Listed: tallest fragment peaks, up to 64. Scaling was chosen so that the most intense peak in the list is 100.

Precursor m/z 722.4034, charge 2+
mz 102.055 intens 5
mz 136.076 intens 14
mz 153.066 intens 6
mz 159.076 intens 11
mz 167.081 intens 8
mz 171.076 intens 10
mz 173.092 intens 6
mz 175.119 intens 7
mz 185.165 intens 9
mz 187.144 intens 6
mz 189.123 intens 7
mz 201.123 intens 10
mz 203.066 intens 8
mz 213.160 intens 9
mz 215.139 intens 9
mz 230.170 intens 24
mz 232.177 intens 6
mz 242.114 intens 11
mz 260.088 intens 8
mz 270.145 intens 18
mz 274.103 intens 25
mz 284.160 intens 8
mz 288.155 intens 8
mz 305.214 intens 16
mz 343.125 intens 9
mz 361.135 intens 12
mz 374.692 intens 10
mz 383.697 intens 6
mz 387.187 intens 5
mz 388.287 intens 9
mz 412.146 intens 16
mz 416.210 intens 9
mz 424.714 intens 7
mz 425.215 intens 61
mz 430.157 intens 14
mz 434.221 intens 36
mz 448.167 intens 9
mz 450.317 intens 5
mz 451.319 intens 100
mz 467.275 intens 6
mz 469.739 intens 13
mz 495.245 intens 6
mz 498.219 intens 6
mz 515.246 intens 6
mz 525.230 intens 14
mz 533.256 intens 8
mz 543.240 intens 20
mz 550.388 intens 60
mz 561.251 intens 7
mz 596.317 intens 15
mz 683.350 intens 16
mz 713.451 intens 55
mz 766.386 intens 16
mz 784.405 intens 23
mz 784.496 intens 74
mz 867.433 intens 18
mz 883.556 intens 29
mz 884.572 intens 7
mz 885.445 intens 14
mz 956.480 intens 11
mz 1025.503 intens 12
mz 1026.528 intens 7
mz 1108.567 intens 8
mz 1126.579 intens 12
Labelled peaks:
* 451.319 = y1
* 550.388 = y2
* 713.451 = y3
* 784.496 = y4
* 883.556 = y5
* 159.076 = b2
* 274.103 = b3
* 361.135 = b4
* 448.167 = b5
* 561.251 = b6
* 343.125 = b4-H2O
* 430.157 = b5-H2O
* 543.240 = b6-H2O
* 533.256 = a6
* 185.165 = internal-LV-CO
* 201.123 = internal-SL
* 203.066 = internal-DS
* 213.160 = internal-LV
* 260.088 = internal-GDS
* 270.145 = internal-SSL-H2O
* 288.155 = internal-SSL
* 136.076 = Y immonium
* 305.214 = tag ion
Sequence: TGDSSLVAYVK(+304.21)
Match confidence: 0.99
Competing matches: nothing close
Formula: C58[13C]7H107N13[15N]2O21; Calculated monoisotopic mass: 1442.7941 Da; Mass error: -1.3 ppm; Explained intensity: 52%; Protein match: EP1-like glycoprotein 3 (At1g78850, Q9ZVA4); Taxon: Arabidopsis thaliana; Measured neutral mass: 1442.792 Da

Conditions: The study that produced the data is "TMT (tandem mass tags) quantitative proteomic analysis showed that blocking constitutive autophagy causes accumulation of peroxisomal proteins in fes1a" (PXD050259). The sample was taken from Arabidopsis thaliana. Sample details: material: seedlings; medium: MS solid medium. Digestion of the proteins employed trypsin. Note that the data were acquired on Q Exactive HF with HCD fragmentation.